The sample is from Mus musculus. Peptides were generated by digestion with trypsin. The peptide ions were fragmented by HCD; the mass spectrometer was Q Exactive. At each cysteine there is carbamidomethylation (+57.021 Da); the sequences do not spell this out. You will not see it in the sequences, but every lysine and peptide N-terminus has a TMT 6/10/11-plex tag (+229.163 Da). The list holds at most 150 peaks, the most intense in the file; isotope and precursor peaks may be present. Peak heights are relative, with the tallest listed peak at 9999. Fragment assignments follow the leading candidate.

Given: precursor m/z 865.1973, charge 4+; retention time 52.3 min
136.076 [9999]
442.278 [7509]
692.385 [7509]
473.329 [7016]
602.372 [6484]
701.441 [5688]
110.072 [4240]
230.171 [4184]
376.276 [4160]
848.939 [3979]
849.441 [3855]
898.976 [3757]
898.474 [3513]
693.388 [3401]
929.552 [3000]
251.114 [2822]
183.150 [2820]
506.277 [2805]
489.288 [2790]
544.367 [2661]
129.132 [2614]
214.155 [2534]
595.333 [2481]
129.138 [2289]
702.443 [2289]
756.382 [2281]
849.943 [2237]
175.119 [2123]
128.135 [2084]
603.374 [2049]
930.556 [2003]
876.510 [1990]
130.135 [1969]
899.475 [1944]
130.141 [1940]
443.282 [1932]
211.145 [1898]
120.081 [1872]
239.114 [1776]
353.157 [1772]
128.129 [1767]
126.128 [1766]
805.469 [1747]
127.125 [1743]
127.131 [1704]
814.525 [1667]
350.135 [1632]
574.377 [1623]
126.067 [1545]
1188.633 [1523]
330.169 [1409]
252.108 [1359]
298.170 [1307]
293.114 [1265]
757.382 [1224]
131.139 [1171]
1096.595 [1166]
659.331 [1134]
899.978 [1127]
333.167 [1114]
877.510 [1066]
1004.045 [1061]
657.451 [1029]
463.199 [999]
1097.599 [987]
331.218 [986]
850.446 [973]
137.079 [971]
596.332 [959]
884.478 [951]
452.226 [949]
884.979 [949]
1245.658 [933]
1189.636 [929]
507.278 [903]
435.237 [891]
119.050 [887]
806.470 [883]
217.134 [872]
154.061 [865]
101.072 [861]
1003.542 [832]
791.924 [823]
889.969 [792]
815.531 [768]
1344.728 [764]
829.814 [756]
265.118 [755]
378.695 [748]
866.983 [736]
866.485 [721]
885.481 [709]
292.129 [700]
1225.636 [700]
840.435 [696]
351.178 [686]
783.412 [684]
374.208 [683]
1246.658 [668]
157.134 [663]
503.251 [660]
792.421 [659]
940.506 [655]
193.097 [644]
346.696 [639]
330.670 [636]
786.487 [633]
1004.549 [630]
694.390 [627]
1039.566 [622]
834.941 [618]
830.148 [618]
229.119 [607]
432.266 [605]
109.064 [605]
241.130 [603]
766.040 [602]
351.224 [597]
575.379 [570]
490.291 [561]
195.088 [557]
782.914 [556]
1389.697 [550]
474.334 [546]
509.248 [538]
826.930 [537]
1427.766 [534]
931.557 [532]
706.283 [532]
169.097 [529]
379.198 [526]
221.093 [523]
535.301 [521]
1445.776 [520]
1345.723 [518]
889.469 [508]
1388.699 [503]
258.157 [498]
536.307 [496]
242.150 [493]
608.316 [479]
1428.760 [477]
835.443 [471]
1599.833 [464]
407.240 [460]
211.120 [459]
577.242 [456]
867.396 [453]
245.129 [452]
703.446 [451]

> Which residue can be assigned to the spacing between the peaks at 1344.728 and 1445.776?
It works out to 101.048, which fits threonine (T) (residue mass 101.048).

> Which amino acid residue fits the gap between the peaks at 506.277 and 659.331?
gap=153.054; residue=histidine (H) with oxidation; residue mass=153.054

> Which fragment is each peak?
y1 +R 175.119
y3 +IM[Oxidation] 435.237
y4 +A 506.277
y5 +H[Oxidation] 659.331
y5(2+) 330.169
y6 +P 756.382
y6(2+) 378.695
y8 +AL 940.506
y28(4+) 757.382
b1 +T 331.218
b2 +T 432.266
b3 +G 489.288
b4 +I 602.372
b5 +V 701.441
b6 +L 814.525
b7 +D 929.552
b10 +SGD 1188.633
b11 +G 1245.658
b12 +V 1344.728
b13 +T 1445.776
b14(2+) +H 791.924
b15(2+) +N 848.939
b16(2+) +V 898.474
b18(2+) +PI 1003.542
y2-CH4SO 258.157
y4-CH4SO 442.278
y4-NH3(2+) 245.129
y5-CH4SO 595.333
y5-CH4SO(2+) 298.170
y6-CH4SO 692.385
y6-CH4SO(2+) 346.696
y7-CH4SO 805.469
y8-CH4SO 876.510
y9-CH4SO 1039.566
y10-CH4SO 1096.595
y11-CH4SO 1225.636
y12-CH4SO 1388.699
b13-H2O 1427.766
b14-H2O(2+) 782.914
b15-NH3(2+) 840.435
b16-H2O(2+) 889.469
b16-NH3(2+) 889.969
a4 574.377
internal-PI-CO 183.150
internal-GY-CO 193.097
internal-TH-CO 211.120
internal-PI 211.145
internal-GY 221.093
internal-LD 229.119
internal-TH 239.114
internal-PH[Oxidation] 251.114
internal-HN 252.108
internal-YE-CO 265.118
internal-GYA 292.129
internal-YE 293.114
internal-YEG 350.135
internal-HNV 351.178
internal-THN 353.157
internal-PIY 374.208
internal-VTHN 452.226
internal-PIYE 503.251
immonium H 110.072
immonium Y 136.076
cleaved tag 230.171
reporter ion 126.128
reporter ion 127.125
reporter ion 127.131
reporter ion 128.129
reporter ion 128.135
reporter ion 129.132
reporter ion 129.138
reporter ion 130.135
reporter ion 130.141
reporter ion 131.139
immonium Y M+1 137.079
y5(2+) M+1 330.670
y6(2+) M+1 379.198
y4-CH4SO M+1 443.282
b3 M+1 490.291
y4 M+1 507.278
a4 M+1 575.379
y5-CH4SO M+1 596.332
b4 M+1 603.374
y6-CH4SO M+1 693.388
y6-CH4SO M+2 694.390
b5 M+1 702.443
b5 M+2 703.446
b14-H2O(2+) M+1 783.412
b14(2+) M+1 792.421
y7-CH4SO M+1 806.470
b6 M+1 815.531
b15(2+) M+1 849.441
b15(2+) M+2 849.943
b15(2+) M+3 850.446
y8-CH4SO M+1 877.510
b16(2+) M+1 898.976
b16(2+) M+2 899.475
b16(2+) M+3 899.978
b7 M+1 930.556
b7 M+2 931.557
b18(2+) M+1 1004.045
b18(2+) M+2 1004.549
y10-CH4SO M+1 1097.599
b10 M+1 1189.636
b11 M+1 1246.658
b12 M+1 1345.723
y12-CH4SO M+1 1389.697
b13-H2O M+1 1428.760

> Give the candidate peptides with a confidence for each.
TTGIVLDSGDGVTHNVPIYEGYALPH[Oxidation]AIM[Oxidation]R
Estimated probability: 85%